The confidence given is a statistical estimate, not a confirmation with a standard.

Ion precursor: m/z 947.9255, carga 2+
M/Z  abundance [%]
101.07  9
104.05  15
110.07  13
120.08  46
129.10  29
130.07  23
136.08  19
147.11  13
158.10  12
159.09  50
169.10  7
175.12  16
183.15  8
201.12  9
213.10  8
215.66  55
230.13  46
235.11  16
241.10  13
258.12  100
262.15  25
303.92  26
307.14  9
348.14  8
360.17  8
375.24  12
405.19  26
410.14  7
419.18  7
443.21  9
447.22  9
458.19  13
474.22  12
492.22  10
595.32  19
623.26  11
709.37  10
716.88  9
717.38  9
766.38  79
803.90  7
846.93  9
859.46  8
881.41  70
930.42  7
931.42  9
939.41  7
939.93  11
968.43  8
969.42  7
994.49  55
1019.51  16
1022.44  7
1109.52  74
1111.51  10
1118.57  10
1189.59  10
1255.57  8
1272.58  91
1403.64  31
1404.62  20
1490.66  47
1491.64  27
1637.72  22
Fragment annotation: 175.12 y1 +R | 262.15 y2 +S | 375.24 y3 +I | 595.32 y5 +GY | 709.37 y6 +N | 766.38 y7 +G | 881.41 y8 +D | 994.49 y9 +L | 1109.52 y10 +D | 1272.58 y11 +Y | 1490.66 y13 +SM | 1637.72 y14 +F | 258.12 b2 +WA | 405.19 b3 +F | 492.22 b4 +S | 623.26 b5 +M | 1255.57 y11-NH3 | 474.22 b4-H2O | 230.13 a2 | 939.41 precursor-NH3^2 | 201.12 internal IS | 235.11 internal FS | 410.14 internal MYD | 104.05 M immonium | 120.08 F immonium | 136.08 Y immonium | 159.09 W immonium
ID: WAFSMYDLDGNGYISR
Estimated probability: 99%
Lower-ranked matches: none in contention
Calculated mass: 1893.8356 Da
Matched intensity: 65%
Cleavages seen: 13 of 15
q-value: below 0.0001

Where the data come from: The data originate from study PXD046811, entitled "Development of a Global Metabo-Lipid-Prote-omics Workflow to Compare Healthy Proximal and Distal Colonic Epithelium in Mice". The analysed material came from Mus musculus. Conditions of this sample: genotype: wild type; health: healthy. Proteolysis: trypsin. Fragmentation: HCD; instrument: Q Exactive HF-X.